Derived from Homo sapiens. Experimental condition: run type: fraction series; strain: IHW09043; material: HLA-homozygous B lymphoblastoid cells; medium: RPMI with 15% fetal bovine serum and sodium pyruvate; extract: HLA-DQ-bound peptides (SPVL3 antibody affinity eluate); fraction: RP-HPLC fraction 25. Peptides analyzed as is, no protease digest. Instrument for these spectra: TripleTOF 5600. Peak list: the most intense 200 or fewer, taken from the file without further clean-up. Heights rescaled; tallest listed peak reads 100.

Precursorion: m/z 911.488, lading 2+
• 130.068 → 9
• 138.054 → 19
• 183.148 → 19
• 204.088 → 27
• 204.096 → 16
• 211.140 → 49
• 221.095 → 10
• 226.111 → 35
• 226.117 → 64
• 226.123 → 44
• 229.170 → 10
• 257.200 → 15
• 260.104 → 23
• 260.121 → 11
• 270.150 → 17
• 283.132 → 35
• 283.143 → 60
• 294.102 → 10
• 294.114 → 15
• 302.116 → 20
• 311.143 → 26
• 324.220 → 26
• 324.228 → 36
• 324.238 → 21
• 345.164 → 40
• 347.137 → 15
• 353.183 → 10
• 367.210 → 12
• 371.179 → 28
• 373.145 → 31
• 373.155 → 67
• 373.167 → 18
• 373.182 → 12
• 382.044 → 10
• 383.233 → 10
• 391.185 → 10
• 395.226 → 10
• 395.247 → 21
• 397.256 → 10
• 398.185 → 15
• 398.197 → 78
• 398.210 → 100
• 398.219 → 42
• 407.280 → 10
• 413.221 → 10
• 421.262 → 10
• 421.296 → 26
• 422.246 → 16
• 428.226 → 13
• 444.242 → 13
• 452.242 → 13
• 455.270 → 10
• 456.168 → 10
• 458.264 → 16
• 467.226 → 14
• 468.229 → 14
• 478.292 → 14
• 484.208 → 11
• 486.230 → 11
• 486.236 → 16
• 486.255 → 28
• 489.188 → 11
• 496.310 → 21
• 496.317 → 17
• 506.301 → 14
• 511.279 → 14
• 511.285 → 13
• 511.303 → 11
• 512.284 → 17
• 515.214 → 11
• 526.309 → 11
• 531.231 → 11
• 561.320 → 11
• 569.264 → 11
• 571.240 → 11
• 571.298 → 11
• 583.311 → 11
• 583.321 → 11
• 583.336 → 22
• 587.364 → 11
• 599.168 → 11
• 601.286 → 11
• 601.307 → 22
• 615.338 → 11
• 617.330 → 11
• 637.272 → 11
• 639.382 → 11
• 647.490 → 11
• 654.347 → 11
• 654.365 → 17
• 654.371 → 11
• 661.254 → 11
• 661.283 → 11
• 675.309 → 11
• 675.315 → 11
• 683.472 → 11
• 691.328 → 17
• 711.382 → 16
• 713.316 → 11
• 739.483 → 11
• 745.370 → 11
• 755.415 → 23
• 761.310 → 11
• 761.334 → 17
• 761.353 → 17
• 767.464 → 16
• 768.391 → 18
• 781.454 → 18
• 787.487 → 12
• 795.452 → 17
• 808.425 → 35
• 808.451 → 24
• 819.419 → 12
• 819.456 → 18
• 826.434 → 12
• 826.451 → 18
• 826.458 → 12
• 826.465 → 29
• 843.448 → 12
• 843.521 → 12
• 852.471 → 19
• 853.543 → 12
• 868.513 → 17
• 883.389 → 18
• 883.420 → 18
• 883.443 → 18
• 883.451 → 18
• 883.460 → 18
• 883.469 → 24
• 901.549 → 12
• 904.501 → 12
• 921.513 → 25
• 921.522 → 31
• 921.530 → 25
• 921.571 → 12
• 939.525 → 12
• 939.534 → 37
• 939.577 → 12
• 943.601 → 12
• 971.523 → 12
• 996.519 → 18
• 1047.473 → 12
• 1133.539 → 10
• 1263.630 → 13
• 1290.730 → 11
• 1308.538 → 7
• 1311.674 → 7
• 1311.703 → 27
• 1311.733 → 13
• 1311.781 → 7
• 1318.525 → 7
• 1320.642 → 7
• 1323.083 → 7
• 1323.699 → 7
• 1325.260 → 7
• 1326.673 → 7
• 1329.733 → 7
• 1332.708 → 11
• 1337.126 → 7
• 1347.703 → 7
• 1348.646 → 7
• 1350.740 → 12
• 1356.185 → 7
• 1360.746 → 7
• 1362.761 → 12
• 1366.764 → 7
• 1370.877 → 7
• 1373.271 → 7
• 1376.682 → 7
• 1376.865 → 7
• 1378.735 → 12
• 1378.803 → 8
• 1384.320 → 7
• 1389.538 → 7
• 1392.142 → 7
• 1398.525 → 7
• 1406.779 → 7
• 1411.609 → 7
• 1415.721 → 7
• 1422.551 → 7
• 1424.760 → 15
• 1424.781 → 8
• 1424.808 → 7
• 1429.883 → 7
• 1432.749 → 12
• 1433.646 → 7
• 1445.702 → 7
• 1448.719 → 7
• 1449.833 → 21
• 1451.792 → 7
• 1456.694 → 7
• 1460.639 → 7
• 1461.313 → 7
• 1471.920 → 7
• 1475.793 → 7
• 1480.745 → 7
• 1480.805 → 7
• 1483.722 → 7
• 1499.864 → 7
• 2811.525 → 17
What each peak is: 398.197 = y4 | 511.285 = y5 +L | 883.443 = y9 | 996.519 = y10 +L | 1326.673 = y13 +MQA | 270.150 = b3 +ATP | 383.233 = b4 +L | 496.310 = b5 +L | 755.415 = b7 +MQ | 826.451 = b8 +A | 939.534 = b9 +L | 1311.703 = b13 | 1424.760 = b14 +L | 283.143 = y3-H2O | 478.292 = b5-H2O | 808.451 = b8-H2O | 921.522 = b9-H2O | 1406.779 = b14-H2O
Matches: {"ATPLLMQALPM(ox)GALPQGP": "90%"}
PTMs: oxidation on M11 | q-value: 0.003 | Protein match: HLA class II histocompatibility antigen gamma chain (CD74, P04233) | Protein positions: 110-127 | Observed mass: 1820.961 Da